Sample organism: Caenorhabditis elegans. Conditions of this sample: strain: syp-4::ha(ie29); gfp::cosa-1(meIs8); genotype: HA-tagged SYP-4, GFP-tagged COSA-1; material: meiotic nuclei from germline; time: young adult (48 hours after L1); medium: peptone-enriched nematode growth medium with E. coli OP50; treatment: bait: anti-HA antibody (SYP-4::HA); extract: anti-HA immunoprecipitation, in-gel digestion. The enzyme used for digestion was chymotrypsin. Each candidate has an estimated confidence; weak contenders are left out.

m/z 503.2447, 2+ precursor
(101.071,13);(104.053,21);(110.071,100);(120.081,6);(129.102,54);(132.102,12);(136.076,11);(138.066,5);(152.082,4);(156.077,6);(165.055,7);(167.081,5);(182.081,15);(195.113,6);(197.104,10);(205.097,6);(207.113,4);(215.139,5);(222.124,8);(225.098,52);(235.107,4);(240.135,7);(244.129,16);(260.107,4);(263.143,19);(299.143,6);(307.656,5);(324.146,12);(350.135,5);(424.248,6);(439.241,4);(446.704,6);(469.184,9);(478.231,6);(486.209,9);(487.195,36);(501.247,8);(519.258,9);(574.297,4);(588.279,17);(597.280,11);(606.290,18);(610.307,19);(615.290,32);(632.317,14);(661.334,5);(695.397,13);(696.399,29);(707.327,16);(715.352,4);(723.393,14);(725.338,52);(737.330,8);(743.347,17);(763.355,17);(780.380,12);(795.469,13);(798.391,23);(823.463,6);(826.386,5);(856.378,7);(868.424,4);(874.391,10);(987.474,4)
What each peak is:
m/z 132.102: y1 +L
m/z 263.143: y2 +M
m/z 868.424: y7
m/z 225.098: b2 +HS
m/z 487.195: b4 +FD
m/z 615.290: b5 +K
m/z 743.347: b6 +Q
m/z 874.391: b7 +M
m/z 469.184: b4-H2O
m/z 597.280: b5-H2O
m/z 299.143: b5-H2O^2
m/z 725.338: b6-H2O
m/z 856.378: b7-H2O
m/z 197.104: a2
m/z 715.352: a6
m/z 207.113: int SF-CO
m/z 235.107: int SF
m/z 244.129: int DK
m/z 260.107: int QM
m/z 350.135: int SFD
m/z 478.231: int SFDK
m/z 519.258: int FDKQ
m/z 101.071: imm Q
m/z 104.053: imm M
m/z 110.071: imm H
m/z 120.081: imm F
Likeliest peptide: HSFDKQML (prob. 99%)
Calculated monoisotopic mass: 1004.4750 Da; Share of listed intensity explained: 52%; Organism: Caenorhabditis elegans; Residues the ladder does not order: F3-D4